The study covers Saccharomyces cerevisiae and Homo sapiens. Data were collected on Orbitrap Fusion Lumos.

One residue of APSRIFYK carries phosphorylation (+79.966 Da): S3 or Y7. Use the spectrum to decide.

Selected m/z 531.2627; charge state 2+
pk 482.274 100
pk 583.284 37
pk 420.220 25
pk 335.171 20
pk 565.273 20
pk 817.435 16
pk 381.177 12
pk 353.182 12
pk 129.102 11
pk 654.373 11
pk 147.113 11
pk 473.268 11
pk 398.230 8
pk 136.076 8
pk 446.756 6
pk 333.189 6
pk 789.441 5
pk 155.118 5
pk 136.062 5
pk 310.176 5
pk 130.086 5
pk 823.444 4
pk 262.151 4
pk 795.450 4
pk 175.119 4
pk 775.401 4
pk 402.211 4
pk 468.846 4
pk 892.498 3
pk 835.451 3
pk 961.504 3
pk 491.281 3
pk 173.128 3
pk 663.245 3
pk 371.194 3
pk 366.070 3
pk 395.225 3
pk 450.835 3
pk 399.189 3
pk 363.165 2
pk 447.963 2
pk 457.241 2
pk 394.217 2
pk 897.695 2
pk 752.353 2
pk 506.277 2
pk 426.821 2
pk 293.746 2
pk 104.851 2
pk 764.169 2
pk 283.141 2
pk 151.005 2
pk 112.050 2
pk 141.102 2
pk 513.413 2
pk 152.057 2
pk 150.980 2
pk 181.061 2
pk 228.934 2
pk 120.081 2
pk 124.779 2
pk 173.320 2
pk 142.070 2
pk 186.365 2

The fragment evidence, y2 at 310.176, y3 at 457.241 and b6 at 752.353, agrees with S3 but not with Y7. The site is S3: APS[Phospho]RIFYK.

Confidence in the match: very high
Marked peaks:
- y1, 147.113
- y2, 310.176
- y3, 457.241
- b6, 752.353
- y1-18, 129.102
- y1-17, 130.086
- y6-98, 795.450
- y6-98^2, 398.230
- y7-98, 892.498
- y7-98^2, 446.756
- b4-98, 394.217
- b6-98, 654.373
- b7-98, 817.435
- a2, 141.102
- precursor-98^2, 482.274
- immonium F, 120.081
- immonium Y, 136.076